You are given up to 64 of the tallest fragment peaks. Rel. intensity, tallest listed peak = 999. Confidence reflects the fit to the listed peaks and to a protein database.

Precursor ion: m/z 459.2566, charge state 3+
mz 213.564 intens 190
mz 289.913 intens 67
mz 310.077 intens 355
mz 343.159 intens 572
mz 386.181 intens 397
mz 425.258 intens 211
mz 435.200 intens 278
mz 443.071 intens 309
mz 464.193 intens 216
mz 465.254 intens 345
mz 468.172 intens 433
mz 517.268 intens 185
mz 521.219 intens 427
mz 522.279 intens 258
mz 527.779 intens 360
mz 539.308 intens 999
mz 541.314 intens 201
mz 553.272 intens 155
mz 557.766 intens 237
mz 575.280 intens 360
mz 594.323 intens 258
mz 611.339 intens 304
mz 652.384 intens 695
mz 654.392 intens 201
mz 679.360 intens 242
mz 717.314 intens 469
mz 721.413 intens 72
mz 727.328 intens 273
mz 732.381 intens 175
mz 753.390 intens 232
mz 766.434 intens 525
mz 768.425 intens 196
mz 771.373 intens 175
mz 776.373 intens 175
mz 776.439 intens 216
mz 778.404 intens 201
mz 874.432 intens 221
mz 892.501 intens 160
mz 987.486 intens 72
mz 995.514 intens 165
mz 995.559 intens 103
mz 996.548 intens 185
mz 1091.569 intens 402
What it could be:
  GPLNDLNLNHLR [fairly high]
Monoisotopic mass: 1374.7368 Da | Precursor mass error: +8.1 ppm | Matched intensity: 32% | Source protein: Translocation and assembly module TamB C-terminal domain-containing protein (Fjoh_4592, A5FB26)
Peak labels: 343.159 [internal-LND]; 425.258 [y3]; 522.279 [y4-NH3]; 539.308 [y4]; 611.339 [y10^2]; 652.384 [y5]; 766.434 [y6]; 1091.569 [y9-NH3]

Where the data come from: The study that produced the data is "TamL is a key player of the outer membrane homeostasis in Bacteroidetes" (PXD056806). The sample material stems from Flavobacterium johnsoniae. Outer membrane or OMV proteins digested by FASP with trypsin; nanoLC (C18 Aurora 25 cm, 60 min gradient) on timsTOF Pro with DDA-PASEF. Sample details: medium: CYE medium. Protease used: trypsin. Recorded on timsTOF Pro.